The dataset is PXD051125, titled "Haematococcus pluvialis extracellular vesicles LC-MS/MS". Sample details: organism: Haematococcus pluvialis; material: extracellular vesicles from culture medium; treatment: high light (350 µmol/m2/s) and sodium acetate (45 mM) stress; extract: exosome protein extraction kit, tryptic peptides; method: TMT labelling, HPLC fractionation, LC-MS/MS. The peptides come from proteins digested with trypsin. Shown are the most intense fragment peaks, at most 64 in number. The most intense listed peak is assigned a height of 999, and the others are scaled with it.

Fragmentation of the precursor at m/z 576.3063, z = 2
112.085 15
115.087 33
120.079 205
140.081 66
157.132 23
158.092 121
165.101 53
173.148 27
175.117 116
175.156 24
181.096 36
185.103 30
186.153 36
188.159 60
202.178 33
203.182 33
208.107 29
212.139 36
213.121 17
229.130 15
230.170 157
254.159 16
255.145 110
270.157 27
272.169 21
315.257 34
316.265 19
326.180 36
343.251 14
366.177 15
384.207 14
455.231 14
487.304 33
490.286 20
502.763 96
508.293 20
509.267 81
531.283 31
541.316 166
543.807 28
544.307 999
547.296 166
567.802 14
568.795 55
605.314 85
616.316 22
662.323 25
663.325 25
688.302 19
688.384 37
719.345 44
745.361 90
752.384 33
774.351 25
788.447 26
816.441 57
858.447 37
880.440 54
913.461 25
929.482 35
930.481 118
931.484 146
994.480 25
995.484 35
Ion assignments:
112.085  imm(R-NH3)
120.079  imm(F)
158.092  y1-NH3
175.117  y1
230.170  whole tag
254.159  y2-H2O
255.145  y2-NH3
272.169  y2
315.257  a1
343.251  b1
490.286  b2
541.316  b3-CH4SO
544.307  p-CH4SO++
547.296  y4
567.802  p-NH3++
605.314  b3
662.323  y5
688.384  b4-CH4SO
745.361  y6-CH4SO
752.384  b4
816.441  b5-CH4SO
880.440  b5
Best match: [+229.1629]-LM[+15.9949]DFQPR
Reliability: 0.98
Formula: C48[13C]4H83N12[15N]O14S
Monoisotopic mass: 1150.6008 Da
Mass error: -2.4 ppm
Share of listed intensity explained: 61%
Backbone bonds with an ion: 6 of 6
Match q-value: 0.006
Neutral mass: 1150.598 Da